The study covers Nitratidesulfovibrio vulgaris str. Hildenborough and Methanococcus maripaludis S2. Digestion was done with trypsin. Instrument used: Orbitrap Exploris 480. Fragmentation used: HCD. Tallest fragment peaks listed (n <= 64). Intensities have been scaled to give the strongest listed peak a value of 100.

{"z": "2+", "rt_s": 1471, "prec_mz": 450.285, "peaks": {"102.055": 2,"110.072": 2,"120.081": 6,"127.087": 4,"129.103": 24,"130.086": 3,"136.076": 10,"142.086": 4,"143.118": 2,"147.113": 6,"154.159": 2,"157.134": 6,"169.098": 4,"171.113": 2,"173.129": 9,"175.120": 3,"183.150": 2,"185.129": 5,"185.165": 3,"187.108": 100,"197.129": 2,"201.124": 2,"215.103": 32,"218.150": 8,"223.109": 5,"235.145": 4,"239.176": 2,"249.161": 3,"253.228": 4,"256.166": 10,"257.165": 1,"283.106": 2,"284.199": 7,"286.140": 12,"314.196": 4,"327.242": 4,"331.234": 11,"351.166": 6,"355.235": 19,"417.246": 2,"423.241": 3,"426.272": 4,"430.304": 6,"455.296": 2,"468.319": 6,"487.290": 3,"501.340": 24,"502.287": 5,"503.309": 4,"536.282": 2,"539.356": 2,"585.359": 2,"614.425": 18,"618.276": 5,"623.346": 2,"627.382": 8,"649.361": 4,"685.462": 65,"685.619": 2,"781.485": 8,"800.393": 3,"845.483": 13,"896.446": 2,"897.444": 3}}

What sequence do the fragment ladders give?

The precursor at m/z 450.285, charge 2+, has a neutral mass of 898.555 Da.

Series: y; read from: C-terminus; start: water plus a proton (19.018):
y1 147.113: +128.095 = K
y2 218.150: +71.037 = A
y3 331.234: +113.084 = L/I
y4 430.304: +99.070 = V
y5 501.340: +71.036 = A
y6 614.425: +113.085 = L/I
y7 685.462: +71.037 = A
Delta (MH+ - last y): 214.10 = a gap that could be D + V

The b series is read from the N-terminus and starts from a proton (1.007):
b2 215.103: +214.096 = a gap that could be D + V
b3 286.140: +71.037 = A

Sequence with mass gaps: {214.096}ALAVLAK. L is written for L/I.

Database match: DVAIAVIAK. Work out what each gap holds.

- DV: calculated 214.095, observed 214.096
Whole peptide: calculated 898.549 Da, measured 898.555.

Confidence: 0.99
Annotated peaks: y1 +K (147.113), y2 +A (218.150), y3 +I (331.234), y4 +V (430.304), y5 +A (501.340), y6 +I (614.425), y7 +A (685.462), b2 +DV (215.103), b3 +A (286.140), y1-H2O (129.103), y1-NH3 (130.086), y2-NH3 (201.124), a2 (187.108), internal VA-CO (143.118), internal AI-CO (157.134), internal VA (171.113), internal AI (185.129), internal AIA (256.166), internal VAI (284.199), internal VAIA (355.235)